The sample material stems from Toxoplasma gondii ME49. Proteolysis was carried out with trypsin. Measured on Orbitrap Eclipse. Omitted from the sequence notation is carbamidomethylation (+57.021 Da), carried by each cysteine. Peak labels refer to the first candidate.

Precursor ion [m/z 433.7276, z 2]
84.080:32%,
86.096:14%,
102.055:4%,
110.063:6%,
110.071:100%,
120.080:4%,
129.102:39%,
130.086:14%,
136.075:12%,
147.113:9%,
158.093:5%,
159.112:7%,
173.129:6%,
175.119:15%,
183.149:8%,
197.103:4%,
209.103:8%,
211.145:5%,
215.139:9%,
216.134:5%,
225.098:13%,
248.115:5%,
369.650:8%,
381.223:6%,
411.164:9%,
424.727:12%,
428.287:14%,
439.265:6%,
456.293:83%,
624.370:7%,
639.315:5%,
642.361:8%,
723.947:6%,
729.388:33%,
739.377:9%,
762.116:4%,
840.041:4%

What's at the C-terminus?
Arginine, written R.

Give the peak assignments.
175.119 is y1 +R, 456.293 is y4 +PIA, 642.361 is y6 +AD, 729.388 is y7 +S, 225.098 is b2 +HS, 411.164 is b4 +AD, 158.093 is y1-NH3, 439.265 is y4-NH3, 197.103 is a2, 424.727 is p-H2O++, 183.149 is int(PI-CO), 211.145 is int(PI), 86.096 is immonium L/I, 110.071 is immonium H

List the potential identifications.
HSADPIAR - 0.95

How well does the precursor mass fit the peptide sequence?
From the calculated m/z, 433.7276, an error of 0.0 ppm follows.

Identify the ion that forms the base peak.
m/z: 110.071 | Ion: immonium H | Description: the immonium ion of histidine

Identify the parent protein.
Uncharacterized protein (TGME49_209280, S8FEX8), residues 109 to 116.

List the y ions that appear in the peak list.
y1, y4, y6 and y7.